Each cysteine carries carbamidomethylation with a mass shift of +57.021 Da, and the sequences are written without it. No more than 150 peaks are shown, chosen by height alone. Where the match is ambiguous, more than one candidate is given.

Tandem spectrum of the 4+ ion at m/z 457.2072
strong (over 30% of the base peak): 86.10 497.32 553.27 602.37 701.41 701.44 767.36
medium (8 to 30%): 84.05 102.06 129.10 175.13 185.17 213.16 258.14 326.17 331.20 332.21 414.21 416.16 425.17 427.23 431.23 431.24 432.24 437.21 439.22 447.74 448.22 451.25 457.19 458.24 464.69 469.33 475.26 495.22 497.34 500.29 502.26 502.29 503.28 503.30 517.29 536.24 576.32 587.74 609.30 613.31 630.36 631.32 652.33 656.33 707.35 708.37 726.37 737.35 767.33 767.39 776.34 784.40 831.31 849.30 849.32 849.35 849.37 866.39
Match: GGSDDSSKDPIDVNYEK (prob. 0.90)
Elemental formula: C75H116N20O33
Theoretical neutral mass: 1824.8014 Da
Precursor mass error: -0.9 ppm
Explained intensity: 29%
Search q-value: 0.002
Taxon: Homo sapiens
Residues the ladder does not order: G1-D9, P10-I11, Y15-K17
Fragment ions: 439.22 y3; 553.27 y4; 652.33 y5; 767.36 y6; 849.32 b9; 425.17 b9++; 587.74 b12++; 129.10 y1-H2O; 258.14 y2-H2O; 536.24 y4-NH3; 831.31 b9-H2O; 416.16 b9-H2O++; 464.69 b10-H2O++; 767.33 b15-NH3++; 326.17 int(DPI); 86.10 immonium L/I; 102.06 immonium E

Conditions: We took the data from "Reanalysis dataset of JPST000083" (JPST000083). Species of origin: Homo sapiens. Sample details: strain: 414C2 induced pluripotent stem cell line; material: cells. Digest: trypsin. Spectra were acquired on TripleTOF 5600.